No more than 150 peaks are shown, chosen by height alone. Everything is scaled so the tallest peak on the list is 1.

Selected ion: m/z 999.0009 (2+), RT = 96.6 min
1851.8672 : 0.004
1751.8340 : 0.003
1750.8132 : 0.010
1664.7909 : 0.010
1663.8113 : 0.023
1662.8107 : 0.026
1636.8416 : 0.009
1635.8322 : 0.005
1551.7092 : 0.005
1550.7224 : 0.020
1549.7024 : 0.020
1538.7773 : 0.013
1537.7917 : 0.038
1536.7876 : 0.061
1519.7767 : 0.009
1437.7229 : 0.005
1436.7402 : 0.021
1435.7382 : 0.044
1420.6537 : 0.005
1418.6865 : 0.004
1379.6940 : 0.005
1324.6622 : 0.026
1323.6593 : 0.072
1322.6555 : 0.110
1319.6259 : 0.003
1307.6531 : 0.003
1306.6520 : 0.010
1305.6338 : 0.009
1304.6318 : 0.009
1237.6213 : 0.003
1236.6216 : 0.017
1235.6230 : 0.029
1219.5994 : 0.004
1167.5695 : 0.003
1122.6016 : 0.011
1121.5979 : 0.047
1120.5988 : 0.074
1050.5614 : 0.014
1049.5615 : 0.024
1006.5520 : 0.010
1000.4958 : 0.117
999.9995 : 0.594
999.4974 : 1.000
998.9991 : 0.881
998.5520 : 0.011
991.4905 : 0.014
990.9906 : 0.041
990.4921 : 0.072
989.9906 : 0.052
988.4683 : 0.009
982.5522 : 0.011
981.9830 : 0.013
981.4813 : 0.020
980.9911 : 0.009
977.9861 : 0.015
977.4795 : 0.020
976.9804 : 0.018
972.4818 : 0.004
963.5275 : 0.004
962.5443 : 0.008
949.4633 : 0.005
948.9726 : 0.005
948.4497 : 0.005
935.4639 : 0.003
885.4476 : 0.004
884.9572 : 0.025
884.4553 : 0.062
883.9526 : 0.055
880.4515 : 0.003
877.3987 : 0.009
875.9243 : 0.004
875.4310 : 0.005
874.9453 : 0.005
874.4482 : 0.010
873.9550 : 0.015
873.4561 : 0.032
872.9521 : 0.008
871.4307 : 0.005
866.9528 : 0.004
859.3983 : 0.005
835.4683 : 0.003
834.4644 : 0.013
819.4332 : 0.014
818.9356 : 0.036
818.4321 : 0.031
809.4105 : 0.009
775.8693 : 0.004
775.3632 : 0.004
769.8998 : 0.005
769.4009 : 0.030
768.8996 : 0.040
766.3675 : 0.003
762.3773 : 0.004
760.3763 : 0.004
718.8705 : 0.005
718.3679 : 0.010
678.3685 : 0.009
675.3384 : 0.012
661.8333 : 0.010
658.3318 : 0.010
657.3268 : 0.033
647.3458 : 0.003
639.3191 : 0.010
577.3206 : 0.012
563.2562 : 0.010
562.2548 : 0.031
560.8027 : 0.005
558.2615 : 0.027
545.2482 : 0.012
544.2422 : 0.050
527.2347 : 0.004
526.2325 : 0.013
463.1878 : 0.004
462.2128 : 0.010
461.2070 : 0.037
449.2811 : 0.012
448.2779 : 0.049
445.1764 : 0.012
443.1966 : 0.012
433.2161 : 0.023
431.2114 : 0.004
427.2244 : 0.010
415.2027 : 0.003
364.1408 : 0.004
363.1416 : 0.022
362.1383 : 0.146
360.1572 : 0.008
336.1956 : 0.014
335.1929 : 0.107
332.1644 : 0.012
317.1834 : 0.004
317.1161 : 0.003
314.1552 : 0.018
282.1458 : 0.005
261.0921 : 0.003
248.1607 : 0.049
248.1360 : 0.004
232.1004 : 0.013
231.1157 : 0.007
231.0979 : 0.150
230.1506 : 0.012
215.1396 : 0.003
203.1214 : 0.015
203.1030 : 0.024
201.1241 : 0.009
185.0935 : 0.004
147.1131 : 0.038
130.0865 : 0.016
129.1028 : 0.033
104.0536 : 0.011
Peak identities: y1 +K at 147.1131; y2 +T at 248.1607; y3 +S at 335.1929; y4 +I at 448.2779; y5 +E at 577.3206; y6 +T at 678.3685; y7 +R at 834.4644; y9 +SQ at 1049.5615; y10 +A at 1120.5988; y10(2+) at 560.8027; y11 +D at 1235.6230; y12 +S at 1322.6555; y12(2+) at 661.8333; y13 +I at 1435.7382; y13(2+) at 718.3679; y14 +T at 1536.7876; y14(2+) at 768.8996; y15(2+) +V at 818.4321; y16(2+) +M at 883.9526; b2 +TE at 231.0979; b3 +M at 362.1383; b4 +V at 461.2070; b5 +T at 562.2548; b6 +I at 675.3384; b7 +S at 762.3773; b8 +D at 877.3987; b12 at 1319.6259; b14(2+) +TE at 775.3632; b15 +I at 1662.8107; y1-18 at 129.1028; y1-17 at 130.0865; y2-18 at 230.1506; y3-18 at 317.1834; y12-17 at 1305.6338; b4-18 at 443.1966; b5-18 at 544.2422; b6-18 at 657.3268; a2 at 203.1030; a6 at 647.3458; precursor-18(2+) at 989.9906; precursor-17(2+) at 990.4921; precursor(2+) at 998.9991; VT internal at 201.1241; MV-28 internal at 203.1214; TI internal at 215.1396; MV internal at 231.1157; EM internal at 261.0921; MVT-18 internal at 314.1552; MVT internal at 332.1644; EMV internal at 360.1572; TEIS internal at 431.2114; immonium M at 104.0536; b2+i at 232.1004; y3+i at 336.1956; b3+i at 363.1416; y4+i at 449.2811; b4+i at 462.2128; b5-18+i at 545.2482; b5+i at 563.2562; b6-18+i at 658.3318; y13(2+)+i at 718.8705; y14(2+)+i at 769.4009; y14(2+)+2i at 769.8998; b14(2+)+i at 775.8693; y15(2+)+i at 818.9356; y15(2+)+2i at 819.4332; y7+i at 835.4683; y16(2+)+i at 884.4553; y16(2+)+2i at 884.9572; precursor-17(2+)+i at 990.9906; precursor-17(2+)+2i at 991.4905; precursor(2+)+i at 999.4974; precursor(2+)+2i at 999.9995; precursor(2+)+3i at 1000.4958; y9+i at 1050.5614; y10+i at 1121.5979; y10+2i at 1122.6016; y11+i at 1236.6216; y11+2i at 1237.6213; y12+i at 1323.6593; y12+2i at 1324.6622; y13+i at 1436.7402; y14+i at 1537.7917; b15+i at 1663.8113
Peptide matches:
1. TEMVTISDASQRTEISTK (prob. 0.99)
Modified residues: none
Theoretical neutral mass: 1995.9783 Da
Explained intensity: 89%
Cleavages seen: 15 of 17
Protein match: Band 4.1-like protein 2 (EPB41L2, O43491)

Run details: Organism of origin: Homo sapiens. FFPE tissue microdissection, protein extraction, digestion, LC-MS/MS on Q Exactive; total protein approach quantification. Conditions of this sample: material: colorectal tissue, microdissected cells (FFPE); clinical group: adenoma. Protein digestion was performed with trypsin. MS/MS fragmentation: HCD.